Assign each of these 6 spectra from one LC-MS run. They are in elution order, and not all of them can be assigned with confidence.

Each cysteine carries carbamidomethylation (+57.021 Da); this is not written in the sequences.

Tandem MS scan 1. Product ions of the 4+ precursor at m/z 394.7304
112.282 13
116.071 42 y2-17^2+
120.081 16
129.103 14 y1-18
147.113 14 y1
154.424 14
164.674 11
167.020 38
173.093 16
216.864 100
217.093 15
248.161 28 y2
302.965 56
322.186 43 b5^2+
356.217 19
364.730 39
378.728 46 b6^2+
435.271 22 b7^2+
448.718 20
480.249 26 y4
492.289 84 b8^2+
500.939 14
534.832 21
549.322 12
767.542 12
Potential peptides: {"RRTTQIINITMTK": "99%"}
From protein: Nuclear mitotic apparatus protein 1 (NUMA1, Q14980) | Taxon: Homo sapiens

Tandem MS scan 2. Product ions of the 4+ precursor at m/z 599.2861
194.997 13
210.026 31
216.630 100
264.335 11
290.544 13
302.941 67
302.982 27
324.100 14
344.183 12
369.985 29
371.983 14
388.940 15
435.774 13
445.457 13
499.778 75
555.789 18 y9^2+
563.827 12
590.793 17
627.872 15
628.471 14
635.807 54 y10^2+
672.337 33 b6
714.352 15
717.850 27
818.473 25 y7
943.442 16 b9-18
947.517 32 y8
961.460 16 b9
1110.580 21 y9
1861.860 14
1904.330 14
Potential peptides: {"TTRTPDTSTYCYETAEKITR": "90%"}
From protein: Microtubule-associated protein 1B (MAP1B, P46821) | Taxon: Homo sapiens

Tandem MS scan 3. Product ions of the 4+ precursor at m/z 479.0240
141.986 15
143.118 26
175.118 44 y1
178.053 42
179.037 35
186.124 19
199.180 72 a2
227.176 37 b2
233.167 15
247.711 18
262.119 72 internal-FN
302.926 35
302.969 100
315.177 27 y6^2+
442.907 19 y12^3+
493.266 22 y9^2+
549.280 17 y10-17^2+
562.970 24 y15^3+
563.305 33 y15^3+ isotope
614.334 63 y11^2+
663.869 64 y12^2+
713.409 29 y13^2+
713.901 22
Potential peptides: {"ILFNVVLEAREPGSGRR": "90%"}
From protein: Protein polybromo-1 (PBRM1, Q86U86) | Taxon: Homo sapiens

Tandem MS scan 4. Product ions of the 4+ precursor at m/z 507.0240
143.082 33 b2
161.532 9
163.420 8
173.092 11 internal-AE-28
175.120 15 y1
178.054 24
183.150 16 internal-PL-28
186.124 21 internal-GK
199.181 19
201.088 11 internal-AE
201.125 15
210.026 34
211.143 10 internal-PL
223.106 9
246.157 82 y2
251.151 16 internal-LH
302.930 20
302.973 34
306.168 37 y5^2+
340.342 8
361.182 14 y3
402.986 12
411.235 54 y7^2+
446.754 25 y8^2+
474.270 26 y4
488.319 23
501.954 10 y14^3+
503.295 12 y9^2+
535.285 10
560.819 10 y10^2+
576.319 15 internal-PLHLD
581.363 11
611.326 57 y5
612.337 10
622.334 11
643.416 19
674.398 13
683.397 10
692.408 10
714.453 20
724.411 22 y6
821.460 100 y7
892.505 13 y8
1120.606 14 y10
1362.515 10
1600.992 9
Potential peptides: {"AAESYGKVVDLAPLHLDAR": "99%"}
From protein: General transcription factor 3C polypeptide 3 (GTF3C3, Q9Y5Q9) | Taxon: Homo sapiens

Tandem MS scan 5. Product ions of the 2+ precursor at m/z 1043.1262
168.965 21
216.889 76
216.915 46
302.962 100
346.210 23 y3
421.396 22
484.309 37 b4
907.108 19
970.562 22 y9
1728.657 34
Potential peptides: {"LIKEIKNYIQGINLVQAK": "60%"}

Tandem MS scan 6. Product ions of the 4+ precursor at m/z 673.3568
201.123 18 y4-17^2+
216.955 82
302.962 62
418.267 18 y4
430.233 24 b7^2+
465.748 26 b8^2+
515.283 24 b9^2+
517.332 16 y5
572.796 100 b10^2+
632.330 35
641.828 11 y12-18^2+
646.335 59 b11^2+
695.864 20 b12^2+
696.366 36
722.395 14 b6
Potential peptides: {"RAYLFAHAVDFVPSEENNLVGTLK": "90%"}
From protein: Pre-rRNA-processing protein TSR1 homolog (TSR1, Q2NL82) | Taxon: Homo sapiens

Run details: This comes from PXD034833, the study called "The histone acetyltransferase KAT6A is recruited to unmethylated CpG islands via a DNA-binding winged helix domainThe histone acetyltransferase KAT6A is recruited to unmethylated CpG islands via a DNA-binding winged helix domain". In terms of species, the sample is from Homo sapiens. Experimental condition: strain: HEK293; material: cells; extract: FLAG immunoprecipitation. Protease used: trypsin. The measurements used Q Exactive HF as the mass spectrometer and HCD for fragmentation.